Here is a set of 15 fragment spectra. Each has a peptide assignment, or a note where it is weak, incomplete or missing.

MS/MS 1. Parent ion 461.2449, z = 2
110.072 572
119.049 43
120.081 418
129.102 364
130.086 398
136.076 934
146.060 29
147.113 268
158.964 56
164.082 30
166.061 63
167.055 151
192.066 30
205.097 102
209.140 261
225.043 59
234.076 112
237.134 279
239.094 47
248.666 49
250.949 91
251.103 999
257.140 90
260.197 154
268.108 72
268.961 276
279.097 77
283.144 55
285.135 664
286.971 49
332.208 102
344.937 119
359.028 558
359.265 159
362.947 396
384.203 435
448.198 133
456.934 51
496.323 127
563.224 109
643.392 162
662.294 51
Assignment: N(+0.98)YFHVLK [fairly high]
PTMs: deamidation on N1 | Cleavages seen: 5 of 6 | Protein's organism: Rattus norvegicus
Interpreted peaks:
147.113 → y(1)
260.197 → y(2)
359.265 → y(3)
496.323 → y(4)
248.666 → y(4) 2+
643.392 → y(5)
279.097 → b(2)
563.224 → b(4)
662.294 → b(5)
129.102 → y(1)-H2O
130.086 → y(1)-NH3
251.103 → a(2)
209.140 → int. HV-CO
237.134 → int. HV
257.140 → int. FH-CO
285.135 → int. FH
384.203 → int. FHV
448.198 → int. YFH
110.072 → immonium H
120.081 → immonium F
136.076 → immonium Y

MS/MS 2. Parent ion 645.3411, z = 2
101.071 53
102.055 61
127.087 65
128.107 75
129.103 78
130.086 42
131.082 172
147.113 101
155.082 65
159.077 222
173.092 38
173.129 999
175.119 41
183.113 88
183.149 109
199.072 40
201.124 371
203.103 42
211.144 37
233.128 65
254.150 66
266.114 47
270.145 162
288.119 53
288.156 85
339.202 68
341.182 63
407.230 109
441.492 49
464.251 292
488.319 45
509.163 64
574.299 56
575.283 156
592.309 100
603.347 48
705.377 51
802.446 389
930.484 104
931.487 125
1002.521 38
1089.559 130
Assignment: SLSAEPIQGPYK [high]
PTMs: none | Cleavages seen: 8 of 11
Interpreted peaks:
147.113 → y(1)
407.230 → y(3)
464.251 → y(4)
592.309 → y(5)
802.446 → y(7)
931.487 → y(8)
1002.521 → y(9)
1089.559 → y(10)
201.124 → b(2)
288.156 → b(3)
129.103 → y(1)-H2O
130.086 → y(1)-NH3
575.283 → y(5)-NH3
183.113 → b(2)-H2O
270.145 → b(3)-H2O
341.182 → b(4)-H2O
173.129 → a(2)
127.087 → int. GP-CO
131.082 → int. SA-CO
155.082 → int. GP
159.077 → int. SA
183.149 → int. PI-CO
211.144 → int. PI
288.119 → int. SAE
339.202 → int. PIQ
101.071 → immonium Q
102.055 → immonium E

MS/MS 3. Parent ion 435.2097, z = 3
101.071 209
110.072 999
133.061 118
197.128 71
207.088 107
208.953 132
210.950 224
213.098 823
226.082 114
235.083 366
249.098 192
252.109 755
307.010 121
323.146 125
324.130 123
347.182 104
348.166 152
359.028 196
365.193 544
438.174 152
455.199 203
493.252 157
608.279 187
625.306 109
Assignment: NHLQDQLNQHG [high]
PTMs: none | Cleavages seen: 6 of 10 | Protein's organism: Rattus norvegicus
Interpreted peaks:
213.098 → y(2)
455.199 → y(4)
252.109 → b(2)
365.193 → b(3)
493.252 → b(4)
608.279 → b(5)
323.146 → y(3)-H2O
324.130 → y(3)-NH3
438.174 → y(4)-NH3
235.083 → b(2)-NH3
347.182 → b(3)-H2O
348.166 → b(3)-NH3
101.071 → immonium Q
110.072 → immonium H

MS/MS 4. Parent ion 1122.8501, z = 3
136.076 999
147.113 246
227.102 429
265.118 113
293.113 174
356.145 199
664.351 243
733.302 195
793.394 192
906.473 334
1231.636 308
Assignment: LFGTPEEYVDYVAEYEDDPEVLESTESIK [low]
Interpreted peaks:
147.113 → y(1)
664.351 → y(6)
793.394 → y(7)
906.473 → y(8)
1231.636 → y(11)
227.102 → int. PE
265.118 → int. EY-CO
293.113 → int. EY
356.145 → int. PEE
733.302 → int. PEEYVD
136.076 → immonium Y

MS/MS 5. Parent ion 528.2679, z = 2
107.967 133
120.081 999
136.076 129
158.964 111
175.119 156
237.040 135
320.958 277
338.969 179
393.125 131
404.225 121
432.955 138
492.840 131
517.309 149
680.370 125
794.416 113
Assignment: GGFNYIQTR [high]
PTMs: none | Cleavages seen: 5 of 8 | Protein's organism: Rattus norvegicus
Interpreted peaks:
175.119 → y(1)
404.225 → y(3)
517.309 → y(4)
680.370 → y(5)
794.416 → y(6)
120.081 → immonium F
136.076 → immonium Y

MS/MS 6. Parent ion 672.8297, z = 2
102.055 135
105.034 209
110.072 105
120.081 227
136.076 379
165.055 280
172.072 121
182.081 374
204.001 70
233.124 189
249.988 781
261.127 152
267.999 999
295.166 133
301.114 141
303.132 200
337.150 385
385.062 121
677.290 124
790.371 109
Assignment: NGETFQLM(+15.99)LLY [high]
PTMs: oxidation on M8 | Cleavages seen: 6 of 10 | Protein's organism: Rattus norvegicus
Interpreted peaks:
182.081 → y(1)
295.166 → y(2)
172.072 → b(2)
301.114 → b(3)
677.290 → b(6)
790.371 → b(7)
102.055 → immonium E
120.081 → immonium F
136.076 → immonium Y

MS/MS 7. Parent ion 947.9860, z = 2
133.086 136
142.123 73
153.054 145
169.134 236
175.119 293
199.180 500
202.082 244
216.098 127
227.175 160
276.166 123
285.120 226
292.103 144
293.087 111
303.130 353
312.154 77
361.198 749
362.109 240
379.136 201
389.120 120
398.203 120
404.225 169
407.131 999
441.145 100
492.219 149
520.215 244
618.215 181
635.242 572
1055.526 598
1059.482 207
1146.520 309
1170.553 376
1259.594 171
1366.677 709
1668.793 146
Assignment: LISNTPVDGGFNYIQTR [fairly high]
PTMs: none | Cleavages seen: 7 of 16 | Protein's organism: Rattus norvegicus
Interpreted peaks:
175.119 → y(1)
276.166 → y(2)
404.225 → y(3)
1055.526 → y(9)
1170.553 → y(10)
1366.677 → y(12)
1668.793 → y(15)
227.175 → b(2)
199.180 → a(2)
285.120 → int. SNT-H2O
303.130 → int. SNT
312.154 → int. PVD

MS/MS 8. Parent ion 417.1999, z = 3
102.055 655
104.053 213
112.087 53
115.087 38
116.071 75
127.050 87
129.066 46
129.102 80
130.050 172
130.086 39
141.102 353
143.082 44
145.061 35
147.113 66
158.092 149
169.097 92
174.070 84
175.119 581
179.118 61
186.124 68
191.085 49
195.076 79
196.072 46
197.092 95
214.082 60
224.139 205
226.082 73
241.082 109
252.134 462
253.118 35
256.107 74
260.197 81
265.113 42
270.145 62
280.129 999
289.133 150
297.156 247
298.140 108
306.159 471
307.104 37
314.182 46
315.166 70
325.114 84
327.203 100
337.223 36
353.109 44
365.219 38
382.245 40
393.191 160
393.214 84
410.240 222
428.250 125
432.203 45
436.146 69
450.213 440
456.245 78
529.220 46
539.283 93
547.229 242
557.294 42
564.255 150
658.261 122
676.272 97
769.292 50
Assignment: (+57.02)-EKIEENGSMR [medium]
Interpreted peaks:
175.119 → y(1)
306.159 → y(2)
393.191 → y(3)
450.213 → y(4)
564.255 → y(5)
315.166 → b(2)
428.250 → b(3)
557.294 → b(4)
158.092 → y(1)-NH3
289.133 → y(2)-NH3
432.203 → y(4)-H2O
547.229 → y(5)-NH3
676.272 → y(6)-NH3
297.156 → b(2)-H2O
298.140 → b(2)-NH3
410.240 → b(3)-H2O
539.283 → b(4)-H2O
270.145 → b(4)-H2O 2+
127.050 → int. GS-H2O
145.061 → int. GS
102.055 → immonium E
104.053 → immonium M
112.087 → immonium R-NH3

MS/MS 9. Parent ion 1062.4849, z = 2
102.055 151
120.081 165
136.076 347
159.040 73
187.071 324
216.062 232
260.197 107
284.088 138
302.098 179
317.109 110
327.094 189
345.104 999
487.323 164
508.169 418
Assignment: (+43.01)-DGEYFVEYDGGNTFNILK [low]
Interpreted peaks:
260.197 → y(2)
487.323 → y(4)
159.040 → b(1)
216.062 → b(2)
345.104 → b(3)
508.169 → b(4)
327.094 → b(3)-H2O
317.109 → a(3)
187.071 → int. GE
102.055 → immonium E
120.081 → immonium F
136.076 → immonium Y

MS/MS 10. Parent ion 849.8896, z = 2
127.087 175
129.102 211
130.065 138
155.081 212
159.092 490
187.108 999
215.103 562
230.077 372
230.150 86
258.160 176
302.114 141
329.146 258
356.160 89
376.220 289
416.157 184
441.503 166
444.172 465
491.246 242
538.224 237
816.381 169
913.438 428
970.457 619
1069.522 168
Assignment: DVNDWVGPPNNN(+0.98)GATK [fairly high]
PTMs: deamidation on N12 | Cleavages seen: 9 of 15
Interpreted peaks:
376.220 → y(4)
491.246 → y(5)
816.381 → y(8)
913.438 → y(9)
970.457 → y(10)
1069.522 → y(11)
215.103 → b(2)
329.146 → b(3)
444.172 → b(4)
129.102 → y(1)-H2O
230.150 → y(2)-H2O
187.108 → a(2)
127.087 → int. GP-CO
155.081 → int. GP
230.077 → int. ND
302.114 → int. DW
416.157 → int. NDW
538.224 → int. PPNNN(+0.98)
159.092 → immonium W

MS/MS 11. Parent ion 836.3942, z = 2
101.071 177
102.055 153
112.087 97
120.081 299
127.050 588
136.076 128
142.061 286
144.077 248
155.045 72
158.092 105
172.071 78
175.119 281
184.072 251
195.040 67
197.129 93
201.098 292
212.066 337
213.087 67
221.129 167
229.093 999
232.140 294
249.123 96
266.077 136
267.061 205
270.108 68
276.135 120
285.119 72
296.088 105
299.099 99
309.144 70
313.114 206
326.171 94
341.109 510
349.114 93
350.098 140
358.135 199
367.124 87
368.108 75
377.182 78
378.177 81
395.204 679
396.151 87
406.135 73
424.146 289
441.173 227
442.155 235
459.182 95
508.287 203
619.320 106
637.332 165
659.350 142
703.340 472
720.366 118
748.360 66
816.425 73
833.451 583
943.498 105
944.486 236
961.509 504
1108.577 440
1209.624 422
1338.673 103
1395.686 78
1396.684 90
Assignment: NNGETFQLMELYGR [medium]; else NNEGTFQLMELYGR [very low]
The order of two neighbouring residues is in doubt.
Interpreted peaks (best match):
175.119 → y(1)
232.140 → y(2)
395.204 → y(3)
508.287 → y(4)
637.332 → y(5)
229.093 → b(2)
158.092 → y(1)-NH3
378.177 → y(3)-NH3
619.320 → y(5)-H2O
212.066 → b(2)-NH3
201.098 → a(2)
377.182 → int. TFQ
101.071 → immonium Q
102.055 → immonium E
112.087 → immonium R-NH3
120.081 → immonium F
136.076 → immonium Y

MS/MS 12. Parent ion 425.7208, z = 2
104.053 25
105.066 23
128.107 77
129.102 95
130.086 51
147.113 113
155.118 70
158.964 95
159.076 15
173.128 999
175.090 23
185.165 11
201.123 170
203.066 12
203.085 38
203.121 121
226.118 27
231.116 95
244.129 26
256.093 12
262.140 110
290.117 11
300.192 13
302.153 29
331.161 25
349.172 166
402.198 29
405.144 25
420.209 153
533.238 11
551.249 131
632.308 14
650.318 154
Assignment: SIVMASDK [high]
PTMs: none | Cleavages seen: 6 of 7
Interpreted peaks:
147.113 → y(1)
262.140 → y(2)
349.172 → y(3)
420.209 → y(4)
551.249 → y(5)
650.318 → y(6)
201.123 → b(2)
300.192 → b(3)
129.102 → y(1)-H2O
130.086 → y(1)-NH3
244.129 → y(2)-H2O
331.161 → y(3)-H2O
402.198 → y(4)-H2O
533.238 → y(5)-H2O
632.308 → y(6)-H2O
173.128 → a(2)
159.076 → int. AS
175.090 → int. MA-CO
203.066 → int. SD
203.085 → int. MA
203.121 → int. VM-CO
231.116 → int. VM
290.117 → int. MAS
302.153 → int. VMA
405.144 → int. MASD
104.053 → immonium M

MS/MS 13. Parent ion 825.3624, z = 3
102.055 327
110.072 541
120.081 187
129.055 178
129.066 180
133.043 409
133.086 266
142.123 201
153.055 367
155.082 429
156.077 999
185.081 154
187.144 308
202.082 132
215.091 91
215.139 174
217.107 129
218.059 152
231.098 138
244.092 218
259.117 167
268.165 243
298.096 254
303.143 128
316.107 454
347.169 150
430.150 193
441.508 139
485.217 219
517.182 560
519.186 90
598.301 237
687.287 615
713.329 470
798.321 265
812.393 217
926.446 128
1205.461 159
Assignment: LTPGLGC(+57.02)IDVNEC(+57.02)TEQGLSNC(+57.02)H [fairly high]
PTMs: carbamidomethylation on C7, carbamidomethylation on C13 and carbamidomethylation on C21 | Cleavages seen: 7 of 21 | Protein's organism: Rattus norvegicus
Interpreted peaks:
156.077 → y(1)
316.107 → y(2)
430.150 → y(3)
517.182 → y(4)
687.287 → y(6)
1205.461 → y(10)
215.139 → b(2)
298.096 → y(2)-H2O
798.321 → y(7)-NH3
187.144 → a(2)
155.082 → int. PG
202.082 → int. SN
218.059 → int. GC(+57.02)
231.098 → int. TE
244.092 → int. NE
268.165 → int. PGL
485.217 → int. PGLGC(+57.02)
519.186 → int. C(+57.02)TEQ
598.301 → int. PGLGC(+57.02)I
102.055 → immonium E
110.072 → immonium H
133.043 → immonium C(cam)

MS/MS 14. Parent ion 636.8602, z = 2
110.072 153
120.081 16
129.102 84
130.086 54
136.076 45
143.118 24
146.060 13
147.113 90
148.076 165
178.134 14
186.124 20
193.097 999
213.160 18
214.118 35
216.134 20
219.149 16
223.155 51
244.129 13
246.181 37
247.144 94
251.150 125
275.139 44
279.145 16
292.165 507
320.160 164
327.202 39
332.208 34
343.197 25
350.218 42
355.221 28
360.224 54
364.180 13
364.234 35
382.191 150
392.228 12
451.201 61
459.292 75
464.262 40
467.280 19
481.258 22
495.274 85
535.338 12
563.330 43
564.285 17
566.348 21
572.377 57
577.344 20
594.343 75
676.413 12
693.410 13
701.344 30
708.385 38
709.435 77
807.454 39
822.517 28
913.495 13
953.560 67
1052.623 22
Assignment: (+57.02)-YVMIHLVNVK [fairly high]
PTMs: carbamidomethylation on the N-terminus | Cleavages seen: 9 of 9 | Protein's organism: Rattus norvegicus
Interpreted peaks:
147.113 → y(1)
246.181 → y(2)
360.224 → y(3)
459.292 → y(4)
572.377 → y(5)
709.435 → y(6)
355.221 → y(6) 2+
822.517 → y(7)
953.560 → y(8)
1052.623 → y(9)
320.160 → b(2)
451.201 → b(3)
564.285 → b(4)
701.344 → b(5)
913.495 → b(7)
129.102 → y(1)-H2O
130.086 → y(1)-NH3
343.197 → y(3)-NH3
193.097 → a(1)
292.165 → a(2)
186.124 → int. VN-CO
213.160 → int. LV
214.118 → int. VN
223.155 → int. IH-CO
251.150 → int. IH
327.202 → int. LVN
350.218 → int. HLV
364.234 → int. IHL
382.191 → int. MIH
464.262 → int. HLVN
481.258 → int. VMIH
495.274 → int. MIHL
110.072 → immonium H
136.076 → immonium Y

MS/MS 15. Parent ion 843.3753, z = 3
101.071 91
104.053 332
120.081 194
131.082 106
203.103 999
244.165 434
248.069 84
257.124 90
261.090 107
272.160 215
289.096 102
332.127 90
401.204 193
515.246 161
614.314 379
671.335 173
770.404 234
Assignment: (+57.02)-TLENVGVMMEAIFNSESC(+57.02)QQPS [low]
Interpreted peaks:
203.103 → y(2)
272.160 → b(2)
401.204 → b(3)
515.246 → b(4)
614.314 → b(5)
671.335 → b(6)
770.404 → b(7)
131.082 → a(1)
244.165 → a(2)
248.069 → int. SC(+57.02)
257.124 → int. QQ
261.090 → int. ME
289.096 → int. C(+57.02)Q
332.127 → int. MEA
101.071 → immonium Q
104.053 → immonium M
120.081 → immonium F

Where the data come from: Biological source: Rattus norvegicus. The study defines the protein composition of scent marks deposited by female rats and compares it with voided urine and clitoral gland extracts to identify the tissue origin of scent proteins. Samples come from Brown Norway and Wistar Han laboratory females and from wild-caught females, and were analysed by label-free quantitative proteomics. Proteolytic enzyme: trypsin.